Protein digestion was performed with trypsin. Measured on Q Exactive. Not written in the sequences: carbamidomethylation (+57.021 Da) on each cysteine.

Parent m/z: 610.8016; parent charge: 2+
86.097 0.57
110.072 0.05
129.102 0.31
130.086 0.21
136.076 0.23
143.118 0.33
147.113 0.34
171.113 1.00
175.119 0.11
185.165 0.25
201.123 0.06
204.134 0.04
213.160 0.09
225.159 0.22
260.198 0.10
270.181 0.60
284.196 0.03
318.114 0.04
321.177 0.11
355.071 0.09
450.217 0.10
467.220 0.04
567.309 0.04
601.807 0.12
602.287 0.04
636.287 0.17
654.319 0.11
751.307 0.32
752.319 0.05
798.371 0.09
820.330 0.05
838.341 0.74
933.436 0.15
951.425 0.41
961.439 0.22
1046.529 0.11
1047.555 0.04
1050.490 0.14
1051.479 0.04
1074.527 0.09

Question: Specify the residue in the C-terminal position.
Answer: That is lysine (K).

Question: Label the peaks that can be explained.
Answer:
* 86.097 = Imm-L/I
* 129.102 = y1-H2O
* 130.086 = y1-NH3
* 143.118 = a2
* 147.113 = y1
* 171.113 = b2
* 185.165 = int VL-CO
* 201.123 = int LS
* 213.160 = int VL
* 270.181 = b3
* 284.196 = int AVL
* 321.177 = y3
* 450.217 = y4
* 567.309 = b6-H2O
* 602.287 = parent-NH3^2+
* 636.287 = y6
* 751.307 = y7
* 820.330 = y8-H2O
* 838.341 = y8
* 951.425 = y9
* 1050.490 = y10

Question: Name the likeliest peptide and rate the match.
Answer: {"VAVLSN[Deamidated]GEESSK": "99%"}

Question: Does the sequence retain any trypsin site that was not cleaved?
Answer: Zero missed sites.

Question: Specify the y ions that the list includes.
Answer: y1, y3, y4, y6, y7, y8, y9 and y10.

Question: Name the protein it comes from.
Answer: Phosphate acyltransferase (plsX, Q1D339), residues 176 to 187.

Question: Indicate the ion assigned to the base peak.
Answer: The peak at m/z 171.113 is assigned to b2, which represents the first 2 residues (VA), charge 1+.